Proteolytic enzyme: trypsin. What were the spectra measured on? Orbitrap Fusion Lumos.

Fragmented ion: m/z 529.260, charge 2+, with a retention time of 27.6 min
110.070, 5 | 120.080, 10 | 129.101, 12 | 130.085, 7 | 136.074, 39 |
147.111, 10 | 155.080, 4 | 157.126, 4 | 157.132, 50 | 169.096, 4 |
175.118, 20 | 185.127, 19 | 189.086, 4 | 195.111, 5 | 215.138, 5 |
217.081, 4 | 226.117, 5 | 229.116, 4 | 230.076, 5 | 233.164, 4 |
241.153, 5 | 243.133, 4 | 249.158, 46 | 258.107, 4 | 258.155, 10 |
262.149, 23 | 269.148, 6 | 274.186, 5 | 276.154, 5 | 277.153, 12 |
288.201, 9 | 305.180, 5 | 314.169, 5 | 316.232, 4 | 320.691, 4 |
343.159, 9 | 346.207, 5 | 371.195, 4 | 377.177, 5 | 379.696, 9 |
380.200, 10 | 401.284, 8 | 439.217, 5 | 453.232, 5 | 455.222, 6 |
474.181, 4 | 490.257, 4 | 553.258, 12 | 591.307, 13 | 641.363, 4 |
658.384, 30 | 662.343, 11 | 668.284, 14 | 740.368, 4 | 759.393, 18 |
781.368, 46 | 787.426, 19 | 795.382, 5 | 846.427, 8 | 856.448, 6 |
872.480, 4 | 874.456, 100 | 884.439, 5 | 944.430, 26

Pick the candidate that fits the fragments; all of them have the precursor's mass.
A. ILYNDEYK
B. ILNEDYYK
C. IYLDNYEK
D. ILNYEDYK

Answer C: IYLDNYEK. b and y ion matches: 4 for A, 2 for B, 8 for C and 2 for D.

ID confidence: 99%
Peak annotations:
147.11,y1+
276.15,y2+
439.22,y3+
553.26,y4+
668.28,y5+
781.37,y6+
944.43,y7+
277.15,b2+
129.10,y1-H2O+
130.09,y1-NH3+
249.16,a2+
343.16,internal LDN
136.07,imm(Y)